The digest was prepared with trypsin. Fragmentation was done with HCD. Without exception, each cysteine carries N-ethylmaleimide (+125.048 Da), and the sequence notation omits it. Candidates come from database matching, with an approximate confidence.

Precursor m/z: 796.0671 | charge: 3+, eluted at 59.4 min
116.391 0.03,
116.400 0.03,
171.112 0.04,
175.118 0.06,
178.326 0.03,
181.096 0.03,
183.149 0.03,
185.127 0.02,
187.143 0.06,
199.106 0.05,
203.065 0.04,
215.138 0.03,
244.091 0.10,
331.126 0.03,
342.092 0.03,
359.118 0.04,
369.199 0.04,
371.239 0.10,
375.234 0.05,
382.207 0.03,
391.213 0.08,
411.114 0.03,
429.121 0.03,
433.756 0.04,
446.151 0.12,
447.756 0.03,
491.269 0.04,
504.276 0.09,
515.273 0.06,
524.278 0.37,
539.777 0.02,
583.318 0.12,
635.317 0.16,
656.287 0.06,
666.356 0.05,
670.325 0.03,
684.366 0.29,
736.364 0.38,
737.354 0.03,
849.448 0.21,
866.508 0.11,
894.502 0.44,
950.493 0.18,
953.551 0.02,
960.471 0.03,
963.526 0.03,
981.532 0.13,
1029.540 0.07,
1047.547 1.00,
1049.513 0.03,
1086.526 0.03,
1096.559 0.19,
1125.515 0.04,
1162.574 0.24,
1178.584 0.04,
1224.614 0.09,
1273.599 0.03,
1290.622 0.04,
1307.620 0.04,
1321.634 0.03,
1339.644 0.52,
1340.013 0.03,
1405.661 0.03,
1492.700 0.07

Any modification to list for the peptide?
No.

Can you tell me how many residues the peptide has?
Residues: 21.

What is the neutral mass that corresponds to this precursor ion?
It comes to 2385.179 Da, via (m/z − 1.00728) × 3.

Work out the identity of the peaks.
175.118 -> y1, 375.234 -> y3, 504.276 -> y4, 635.317 -> y5, 736.364 -> y6, 849.448 -> y7, 950.493 -> y8, 1047.547 -> y9, 524.278 -> y9 2+, 1162.574 -> y10, 1290.622 -> y11, 1405.661 -> y12, 1492.700 -> y13, 1086.526 -> y19 2+, 215.138 -> b2, 371.239 -> b3, 583.318 -> b5, 684.366 -> b6, 391.213 -> b7 2+, 894.502 -> b8, 447.756 -> b8 2+, 981.532 -> b9, 491.269 -> b9 2+, 1096.559 -> b10, 1224.614 -> b11, 1339.644 -> b12, 670.325 -> b12 2+, 1029.540 -> y9-H2O, 515.273 -> y9-H2O 2+, 1273.599 -> y11-NH3, 666.356 -> b6-H2O, 382.207 -> b7-H2O 2+, 963.526 -> b9-H2O, 539.777 -> b10-H2O 2+, 1321.634 -> b12-H2O, 187.143 -> a2, 866.508 -> a8, 171.112 -> int(TP-CO), 181.096 -> int(TP-H2O), 199.106 -> int(TP), 203.065 -> int(SD), 244.091 -> int(DQ), 331.126 -> int(SDQ), 359.118 -> int(DQD), 446.151 -> int(SDQD), 656.287 -> int(PISDQD)

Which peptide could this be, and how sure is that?
#1 TIRPDTPISDQDPTLTMETVR - 99%